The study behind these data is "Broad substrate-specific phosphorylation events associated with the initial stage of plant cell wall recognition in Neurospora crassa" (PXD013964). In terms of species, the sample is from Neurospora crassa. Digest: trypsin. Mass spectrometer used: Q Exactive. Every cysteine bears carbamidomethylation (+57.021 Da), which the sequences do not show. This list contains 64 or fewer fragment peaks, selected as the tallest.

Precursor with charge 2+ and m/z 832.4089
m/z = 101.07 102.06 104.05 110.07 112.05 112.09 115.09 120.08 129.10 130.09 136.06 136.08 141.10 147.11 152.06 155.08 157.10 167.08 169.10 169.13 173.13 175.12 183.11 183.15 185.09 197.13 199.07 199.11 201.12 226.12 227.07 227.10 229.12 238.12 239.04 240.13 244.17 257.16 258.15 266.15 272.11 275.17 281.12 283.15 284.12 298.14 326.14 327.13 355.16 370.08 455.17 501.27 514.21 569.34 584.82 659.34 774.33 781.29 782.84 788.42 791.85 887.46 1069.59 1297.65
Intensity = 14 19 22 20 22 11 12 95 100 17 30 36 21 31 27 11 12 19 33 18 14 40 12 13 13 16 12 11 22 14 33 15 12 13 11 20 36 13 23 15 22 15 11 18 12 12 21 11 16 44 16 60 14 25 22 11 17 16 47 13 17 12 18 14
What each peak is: 101.07 Imm-Q; 102.06 Imm-E; 104.05 Imm-M; 129.10 y(1)-18; 130.09 y(1)-17; 147.11 y(1); 183.11 b(2)-17; 257.16 y(2)-18; 258.15 y(2)-17; 275.17 y(2); 501.27 y(4); 788.42 y(7); 1069.59 y(10)
Call: KAPS(ph)MPALSSLPEQK
Match confidence: probable
Chemical formula: C69H119N18O25PS; Measured neutral mass: 1662.803 Da